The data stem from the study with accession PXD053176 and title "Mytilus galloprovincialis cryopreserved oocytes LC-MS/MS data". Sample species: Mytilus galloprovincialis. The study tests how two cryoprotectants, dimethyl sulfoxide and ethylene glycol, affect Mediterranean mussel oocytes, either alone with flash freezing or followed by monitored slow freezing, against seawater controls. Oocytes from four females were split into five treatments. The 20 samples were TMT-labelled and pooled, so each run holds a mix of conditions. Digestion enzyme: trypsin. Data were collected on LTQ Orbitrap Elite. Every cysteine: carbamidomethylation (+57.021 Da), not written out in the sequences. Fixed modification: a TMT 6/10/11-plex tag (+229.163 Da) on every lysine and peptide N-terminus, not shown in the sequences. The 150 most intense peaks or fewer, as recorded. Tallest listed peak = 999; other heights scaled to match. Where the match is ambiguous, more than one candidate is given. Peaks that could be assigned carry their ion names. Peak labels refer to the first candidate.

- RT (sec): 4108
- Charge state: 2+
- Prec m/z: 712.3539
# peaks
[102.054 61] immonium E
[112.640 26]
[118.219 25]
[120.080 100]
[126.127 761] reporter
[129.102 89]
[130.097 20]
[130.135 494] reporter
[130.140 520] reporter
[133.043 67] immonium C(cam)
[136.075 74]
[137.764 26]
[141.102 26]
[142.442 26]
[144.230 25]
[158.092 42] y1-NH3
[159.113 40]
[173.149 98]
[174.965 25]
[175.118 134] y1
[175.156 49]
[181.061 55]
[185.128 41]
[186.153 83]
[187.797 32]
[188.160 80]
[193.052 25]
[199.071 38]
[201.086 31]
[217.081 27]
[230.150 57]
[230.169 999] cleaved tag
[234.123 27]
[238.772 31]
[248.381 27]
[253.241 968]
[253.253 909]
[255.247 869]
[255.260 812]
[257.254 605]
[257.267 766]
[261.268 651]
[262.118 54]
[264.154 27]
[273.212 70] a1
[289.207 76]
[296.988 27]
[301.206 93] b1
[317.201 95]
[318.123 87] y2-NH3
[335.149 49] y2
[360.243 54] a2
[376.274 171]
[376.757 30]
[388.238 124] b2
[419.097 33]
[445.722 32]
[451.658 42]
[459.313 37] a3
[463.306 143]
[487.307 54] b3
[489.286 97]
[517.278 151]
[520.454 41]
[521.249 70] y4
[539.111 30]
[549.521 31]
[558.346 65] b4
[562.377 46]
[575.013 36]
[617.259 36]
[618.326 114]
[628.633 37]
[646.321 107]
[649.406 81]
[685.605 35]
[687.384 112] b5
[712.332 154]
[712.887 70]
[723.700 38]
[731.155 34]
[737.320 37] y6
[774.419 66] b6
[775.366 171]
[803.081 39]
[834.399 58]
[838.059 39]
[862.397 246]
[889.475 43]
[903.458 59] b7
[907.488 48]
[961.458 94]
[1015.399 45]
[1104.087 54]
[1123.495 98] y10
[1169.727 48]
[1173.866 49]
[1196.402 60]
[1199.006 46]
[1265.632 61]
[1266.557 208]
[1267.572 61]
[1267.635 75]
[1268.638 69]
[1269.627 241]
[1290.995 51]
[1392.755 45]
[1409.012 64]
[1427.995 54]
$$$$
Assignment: ASVAESESVCR, probability 0.90
Modifications: only the fixed ones | Precursor mass error: -3.0 ppm | Share of listed intensity explained: 28% | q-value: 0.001 | Source protein: DUF1279 domain-containing protein (MGAL_10B036565, A0A8B6FJJ8) | Position in protein: 24-34 | Residues the ladder does not order: S8-V9